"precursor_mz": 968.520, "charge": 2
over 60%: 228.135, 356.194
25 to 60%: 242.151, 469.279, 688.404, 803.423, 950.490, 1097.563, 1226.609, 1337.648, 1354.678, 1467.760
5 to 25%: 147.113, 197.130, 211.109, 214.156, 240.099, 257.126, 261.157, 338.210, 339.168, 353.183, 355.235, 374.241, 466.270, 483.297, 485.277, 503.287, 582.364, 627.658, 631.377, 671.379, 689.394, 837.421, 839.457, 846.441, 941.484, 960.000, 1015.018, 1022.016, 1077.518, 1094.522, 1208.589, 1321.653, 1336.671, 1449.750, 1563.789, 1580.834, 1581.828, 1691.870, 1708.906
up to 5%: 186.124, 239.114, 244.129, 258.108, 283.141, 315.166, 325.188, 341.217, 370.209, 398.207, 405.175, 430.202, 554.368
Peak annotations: 147.11 (y1 +K), 261.16 (y2 +N), 374.24 (y3 +L), 503.29 (y4 +E), 631.38 (y5 +K), 688.40 (y6 +G), 803.42 (y7 +N[Deamidated]), 950.49 (y8 +F), 1097.56 (y9 +F), 1226.61 (y10 +E), 1354.68 (y11 +Q), 1467.76 (y12 +L), 1580.83 (y13 +L), 1708.91 (y14 +Q), 228.14 (b2 +VQ), 356.19 (b3 +Q), 469.28 (b4 +L), 582.36 (b5 +L), 839.46 (b7 +QE), 244.13 (y2-17), 485.28 (y4-18), 671.38 (y6-17), 1208.59 (y10-18), 1336.67 (y11-18), 1337.65 (y11-17), 1449.75 (y12-18), 1563.79 (y13-17), 1691.87 (y14-17), 846.44 (y14-17^2), 211.11 (b2-17), 339.17 (b3-17), 554.37 (a5), 960.00 (precursor-17^2), 186.12 (int. GK), 214.16 (int. QL-28), 240.10 (int. QE-18), 242.15 (int. QL), 257.13 (int. QQ), 258.11 (int. QE), 315.17 (int. GKE), 355.24 (int. QLL), 370.21 (int. QQL), 483.30 (int. QQLL), 1581.83 (y13 13C)
Assignment: VQQLLQEFFN[Deamidated]GKELNK, secure
Formula: C88H138N22O27
Calculated monoisotopic mass: 1935.0102 Da
Bond coverage: 14 of 15
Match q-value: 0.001
Protein's organism: Dictyostelium discoideum
Measured neutral mass: 1935.025 Da

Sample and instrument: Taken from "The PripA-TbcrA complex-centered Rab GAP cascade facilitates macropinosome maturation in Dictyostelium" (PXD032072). Derived from Dictyostelium discoideum. Proteins were proteolysed with trypsin. Spectra were acquired by HCD fragmentation; the instrument was Q Exactive.